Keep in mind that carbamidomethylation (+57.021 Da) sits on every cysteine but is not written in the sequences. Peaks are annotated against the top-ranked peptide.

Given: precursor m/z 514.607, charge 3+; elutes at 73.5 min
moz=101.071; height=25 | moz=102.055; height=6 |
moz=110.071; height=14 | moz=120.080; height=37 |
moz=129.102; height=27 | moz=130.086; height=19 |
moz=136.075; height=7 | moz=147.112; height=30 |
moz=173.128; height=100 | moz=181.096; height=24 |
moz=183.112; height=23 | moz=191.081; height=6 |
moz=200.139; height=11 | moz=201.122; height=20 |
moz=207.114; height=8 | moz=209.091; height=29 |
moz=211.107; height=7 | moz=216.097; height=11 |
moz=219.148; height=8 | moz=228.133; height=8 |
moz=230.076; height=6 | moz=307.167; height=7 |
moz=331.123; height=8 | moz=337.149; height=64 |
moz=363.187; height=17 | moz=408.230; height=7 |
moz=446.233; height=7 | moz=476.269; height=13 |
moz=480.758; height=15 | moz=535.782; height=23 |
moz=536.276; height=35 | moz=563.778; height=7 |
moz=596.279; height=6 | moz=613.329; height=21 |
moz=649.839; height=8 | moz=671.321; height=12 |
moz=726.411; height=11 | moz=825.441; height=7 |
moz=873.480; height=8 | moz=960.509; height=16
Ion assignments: int(IS-CO) (173.128), b3-H2O (337.149), imm F (120.080), y9-NH3++ (536.276), y1 (147.112), b2-H2O (209.091), y1-H2O (129.102), imm Q (101.071), y9-H2O++ (535.782), int(IS-H2O) (183.112), y5 (613.329), int(IS) (201.122), y1-NH3 (130.086), y3 (363.187), y8 (960.509), y8++ (480.758), imm H (110.071), y4 (476.269), y6 (726.411), int(QS) (216.097), int(QV-CO) (200.139), int(QV) (228.133), y7 (873.480), y11-NH3++ (649.839), y5++ (307.167), a1 (102.055)
Putative IDs:
  EPQVQSFLHISEK: probable
Modifications: none | Chemical formula: C69H108N18O22 | Monoisotopic mass: 1540.7886 Da | Matched intensity: 83% | Bonds covered: 7 of 12 | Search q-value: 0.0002 | Protein's organism: Marchantia polymorpha | Neutral mass: 1540.799 Da | Residues whose order the peaks leave open: E1-Q5, S11-E12

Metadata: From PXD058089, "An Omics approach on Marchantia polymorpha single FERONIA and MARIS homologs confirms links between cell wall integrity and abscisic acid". Taxon: Marchantia polymorpha. Sample conditions: run type: fraction series; material: thallus with rhizoids; pooled conditions: Tak-1, Tak-2, Mpfer-1, Mpmri-1; extract: strong cation exchange fractionation; fraction: SCX fraction 8. Proteolysis was carried out with trypsin. Recorded with HCD fragmentation (instrument: Q Exactive Plus).